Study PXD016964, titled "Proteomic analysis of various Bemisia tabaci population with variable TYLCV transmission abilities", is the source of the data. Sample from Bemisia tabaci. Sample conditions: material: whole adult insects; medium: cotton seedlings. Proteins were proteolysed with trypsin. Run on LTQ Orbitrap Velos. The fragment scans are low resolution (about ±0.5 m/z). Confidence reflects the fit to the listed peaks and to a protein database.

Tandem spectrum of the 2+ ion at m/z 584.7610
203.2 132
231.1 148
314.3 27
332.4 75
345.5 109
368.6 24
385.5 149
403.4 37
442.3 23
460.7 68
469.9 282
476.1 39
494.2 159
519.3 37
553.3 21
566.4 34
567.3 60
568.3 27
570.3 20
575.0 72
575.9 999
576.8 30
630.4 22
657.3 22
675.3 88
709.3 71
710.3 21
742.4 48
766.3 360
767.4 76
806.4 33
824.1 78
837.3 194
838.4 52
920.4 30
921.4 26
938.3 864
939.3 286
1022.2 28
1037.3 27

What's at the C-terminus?
Lysine (K)

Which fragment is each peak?
ion	m/z
y3 +PTK	345.5
y4 +C(mmts)	494.2
y6 +QS	709.3
y7 +G	766.3
y8 +A	837.3
y9 +T	938.3
y9^2	469.9
y10^2 +V	519.3
b2 +MV	231.1
b7	675.3
b8 +C(mmts)	824.1
b10 +PT	1022.2
y4-H2O	476.1
y9-H2O	920.4
b3-H2O	314.3
b5-H2O	442.3
b6-H2O	570.3
b7-H2O	657.3
b8-H2O	806.4
a2	203.2
prec-H2O^2	575.9
y6 M+1	710.3
y7 M+1	767.4
y8 M+1	838.4
y9 M+1	939.3

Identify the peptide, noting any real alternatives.
* MVTAGQSC(mmts)PTK [99%]